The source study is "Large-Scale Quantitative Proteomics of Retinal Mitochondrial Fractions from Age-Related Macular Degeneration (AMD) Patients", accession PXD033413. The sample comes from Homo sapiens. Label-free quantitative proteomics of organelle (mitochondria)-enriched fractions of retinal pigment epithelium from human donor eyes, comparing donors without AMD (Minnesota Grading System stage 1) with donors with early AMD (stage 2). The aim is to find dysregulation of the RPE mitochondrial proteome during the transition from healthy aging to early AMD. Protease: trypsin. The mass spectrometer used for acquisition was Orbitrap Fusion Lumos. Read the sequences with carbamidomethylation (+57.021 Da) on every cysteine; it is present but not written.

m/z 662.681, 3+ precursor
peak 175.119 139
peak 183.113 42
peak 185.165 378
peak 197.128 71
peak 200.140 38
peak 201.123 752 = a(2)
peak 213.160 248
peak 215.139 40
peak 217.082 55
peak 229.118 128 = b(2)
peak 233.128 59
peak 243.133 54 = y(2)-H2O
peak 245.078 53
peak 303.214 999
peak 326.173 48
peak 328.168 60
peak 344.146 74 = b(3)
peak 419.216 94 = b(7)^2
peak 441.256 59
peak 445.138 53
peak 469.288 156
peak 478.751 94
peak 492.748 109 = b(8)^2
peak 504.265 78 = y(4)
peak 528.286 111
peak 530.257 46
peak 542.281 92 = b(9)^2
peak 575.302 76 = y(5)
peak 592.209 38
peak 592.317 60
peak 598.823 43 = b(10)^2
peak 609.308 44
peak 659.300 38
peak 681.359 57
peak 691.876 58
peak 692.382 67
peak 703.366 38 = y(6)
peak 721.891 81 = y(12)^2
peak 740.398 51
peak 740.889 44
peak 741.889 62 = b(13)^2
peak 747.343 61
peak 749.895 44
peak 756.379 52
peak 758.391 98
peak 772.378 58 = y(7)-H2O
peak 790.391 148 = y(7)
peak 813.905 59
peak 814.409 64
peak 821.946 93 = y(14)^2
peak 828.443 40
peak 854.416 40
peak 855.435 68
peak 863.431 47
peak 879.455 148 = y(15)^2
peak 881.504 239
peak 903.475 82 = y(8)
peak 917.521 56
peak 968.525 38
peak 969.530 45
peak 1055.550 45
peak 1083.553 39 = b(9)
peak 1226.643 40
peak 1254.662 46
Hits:
1. DLDSLHRFVLSQAKDEL, 0.99
Explained intensity: 34% | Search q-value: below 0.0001 | Organism: Homo sapiens | Observed mass: 1985.021 Da | Stretches of unproven order: D1-L2, S4-L5, H6-R7, K14-L17